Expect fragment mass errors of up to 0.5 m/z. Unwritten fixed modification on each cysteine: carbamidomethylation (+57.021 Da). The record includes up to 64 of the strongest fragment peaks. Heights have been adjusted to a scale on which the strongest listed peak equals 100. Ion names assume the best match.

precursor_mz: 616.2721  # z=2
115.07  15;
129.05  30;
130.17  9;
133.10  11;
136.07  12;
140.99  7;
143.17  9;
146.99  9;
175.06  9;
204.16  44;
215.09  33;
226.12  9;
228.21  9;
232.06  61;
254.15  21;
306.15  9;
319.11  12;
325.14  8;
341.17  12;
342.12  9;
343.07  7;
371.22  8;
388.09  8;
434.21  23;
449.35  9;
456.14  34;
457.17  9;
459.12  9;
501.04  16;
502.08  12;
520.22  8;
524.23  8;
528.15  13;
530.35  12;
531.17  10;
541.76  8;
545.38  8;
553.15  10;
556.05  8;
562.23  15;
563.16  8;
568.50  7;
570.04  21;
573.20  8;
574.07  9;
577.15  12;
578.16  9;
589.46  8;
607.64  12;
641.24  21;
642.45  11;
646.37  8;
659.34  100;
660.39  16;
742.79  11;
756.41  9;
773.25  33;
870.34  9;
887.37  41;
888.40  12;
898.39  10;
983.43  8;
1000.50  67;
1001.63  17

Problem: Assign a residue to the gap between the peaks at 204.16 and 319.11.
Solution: The interval measures 114.95 and matches aspartate (D), residue mass 115.03.

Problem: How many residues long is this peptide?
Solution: The peptide is 11 residues long.

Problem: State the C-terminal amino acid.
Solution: Lysine (K).

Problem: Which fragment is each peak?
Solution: [(129.05, "y1-18"), (146.99, "y1"), (204.16, "y2"), (232.06, "b2"), (319.11, "y3"), (434.21, "y4"), (459.12, "b4"), (562.23, "y5"), (573.20, "b5"), (641.24, "y6-18"), (659.34, "y6"), (660.39, "y6 13C"), (773.25, "y7"), (870.34, "y8-17"), (887.37, "y8"), (888.40, "y8 13C"), (983.43, "y9-17"), (1000.50, "y9"), (1001.63, "y9 13C")]

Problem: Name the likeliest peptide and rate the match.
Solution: {"ACLNNPQDDGK": 0.99}

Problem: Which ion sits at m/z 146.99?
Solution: The ion y1 gives the peak at m/z 146.99; it corresponds to the last residue (K), charge 1+.